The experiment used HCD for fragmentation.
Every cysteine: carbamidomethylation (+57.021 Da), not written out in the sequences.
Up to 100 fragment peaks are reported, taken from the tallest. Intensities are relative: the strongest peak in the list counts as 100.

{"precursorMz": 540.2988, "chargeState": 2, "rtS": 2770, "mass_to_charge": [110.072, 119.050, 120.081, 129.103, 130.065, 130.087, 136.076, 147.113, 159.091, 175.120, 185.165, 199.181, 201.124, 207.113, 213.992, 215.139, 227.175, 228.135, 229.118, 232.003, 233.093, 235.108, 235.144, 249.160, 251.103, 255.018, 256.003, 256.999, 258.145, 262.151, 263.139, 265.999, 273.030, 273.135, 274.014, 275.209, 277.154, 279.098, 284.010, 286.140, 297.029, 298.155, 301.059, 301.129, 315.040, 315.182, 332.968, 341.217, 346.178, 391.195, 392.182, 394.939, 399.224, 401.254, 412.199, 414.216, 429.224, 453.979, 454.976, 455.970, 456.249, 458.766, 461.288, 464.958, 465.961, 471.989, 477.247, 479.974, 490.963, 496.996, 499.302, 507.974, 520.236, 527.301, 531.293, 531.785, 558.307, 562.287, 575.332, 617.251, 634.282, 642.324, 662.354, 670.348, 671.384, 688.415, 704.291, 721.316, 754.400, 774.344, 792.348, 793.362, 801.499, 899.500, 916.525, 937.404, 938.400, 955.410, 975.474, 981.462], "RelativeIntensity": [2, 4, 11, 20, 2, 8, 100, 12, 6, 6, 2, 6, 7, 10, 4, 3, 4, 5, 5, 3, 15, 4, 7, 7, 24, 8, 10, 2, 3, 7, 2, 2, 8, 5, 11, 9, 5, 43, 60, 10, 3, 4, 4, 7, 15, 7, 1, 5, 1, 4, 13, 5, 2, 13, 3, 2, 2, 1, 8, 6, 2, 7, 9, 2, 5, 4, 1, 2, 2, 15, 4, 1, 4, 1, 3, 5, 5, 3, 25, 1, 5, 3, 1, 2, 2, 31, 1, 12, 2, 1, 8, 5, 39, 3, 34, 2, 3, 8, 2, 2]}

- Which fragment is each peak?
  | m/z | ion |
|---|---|
| 129.103 | y1-H2O |
| 130.087 | y1-NH3 |
| 136.076 | imm(Y) |
| 147.113 | y1 |
| 159.091 | imm(W) |
| 199.181 | internal LL-CO |
| 201.124 | internal DL-CO |
| 227.175 | internal LL |
| 228.135 | internal LN |
| 229.118 | internal DL |
| 251.103 | a2 |
| 273.135 | internal NW-CO |
| 275.209 | y2 |
| 279.098 | b2 |
| 301.129 | internal NW |
| 315.182 | internal WK |
| 341.217 | internal LLN |
| 392.182 | b3 |
| 401.254 | y6²⁺ |
| 414.216 | internal LNW |
| 429.224 | internal NWK |
| 456.249 | internal DLLN |
| 458.766 | y7²⁺ |
| 461.288 | y3 |
| 527.301 | internal LLNW |
| 531.293 | parent-H2O²⁺ |
| 531.785 | parent-NH3²⁺ |
| 558.307 | y4-NH3 |
| 575.332 | y4 |
| 671.384 | y5-NH3 |
| 688.415 | y5 |
| 801.499 | y6 |
| 899.500 | y7-NH3 |
| 916.525 | y7 |

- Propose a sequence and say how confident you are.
  * YDLLNWKK - confident

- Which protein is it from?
  Kinesin-like protein KIF2B (KIF2B, Q8N4N8), residues 365 to 372.